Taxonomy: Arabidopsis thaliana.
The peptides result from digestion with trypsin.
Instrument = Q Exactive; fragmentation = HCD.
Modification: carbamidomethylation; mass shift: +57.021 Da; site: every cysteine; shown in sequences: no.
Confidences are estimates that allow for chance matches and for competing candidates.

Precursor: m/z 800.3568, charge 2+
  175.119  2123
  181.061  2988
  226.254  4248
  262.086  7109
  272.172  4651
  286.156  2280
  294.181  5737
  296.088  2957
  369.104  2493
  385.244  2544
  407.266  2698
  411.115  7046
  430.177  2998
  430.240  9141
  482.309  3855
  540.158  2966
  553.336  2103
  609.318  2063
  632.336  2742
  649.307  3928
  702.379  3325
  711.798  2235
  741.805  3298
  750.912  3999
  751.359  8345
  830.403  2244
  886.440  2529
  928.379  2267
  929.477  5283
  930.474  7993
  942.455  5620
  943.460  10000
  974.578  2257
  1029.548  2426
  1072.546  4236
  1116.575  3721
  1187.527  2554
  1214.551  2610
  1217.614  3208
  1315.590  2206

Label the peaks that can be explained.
{"y1 +R": 175.119, "y2 +P": 272.172, "y4 +PL": 482.309, "y5 +S(+79.97)": 649.307, "y9": 1072.546, "b2 +NM(+15.99)": 262.086, "y9-98": 974.578, "b4-98": 430.177, "prec-98^2+": 751.359}

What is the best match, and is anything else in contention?
NM(+15.99)VS(+79.97)PNLVS(+79.97)PLPR (99%)

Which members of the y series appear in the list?
y1, y2, y4, y5 and y9.